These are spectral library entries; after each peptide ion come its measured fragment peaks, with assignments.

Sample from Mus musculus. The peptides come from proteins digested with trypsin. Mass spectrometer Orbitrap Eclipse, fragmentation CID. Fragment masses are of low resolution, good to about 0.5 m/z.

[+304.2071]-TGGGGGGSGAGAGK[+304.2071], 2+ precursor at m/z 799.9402
330.0 24
406.1 10 b1
451.2 16 y1
513.6 14
547.1 16
548.5 32
557.3 12
579.6 13 y3
634.2 11 b5
636.1 10
659.4 14
665.0 33
674.3 30
684.0 24
689.3 27
691.1 19
692.1 26
703.6 19
707.3 14 y5
709.8 17
740.4 18
745.8 18
759.4 14
767.0 25
768.4 12
770.9 20
773.0 24
775.6 27
777.7 26
781.6 12
784.5 32
835.1 14
851.4 16 y7
874.8 13
892.5 42 b9
908.7 10 y8
963.6 12 b10
965.4 19 y9
1020.3 13
1034.6 29
1043.5 12
1051.2 11
1051.8 12
1078.2 13
1079.5 11 y11
1122.8 22
1136.6 18 y12
1166.5 20
1193.5 58 y13
1276.3 11
1294.8 19
1366.7 13
1368.0 12
1370.9 10
1419.8 17
1425.5 43
1437.7 74
1438.7 100
1439.7 33
1440.9 18
1441.9 48
1443.0 69
1443.9 63
1445.1 30
Posterior probability: 99%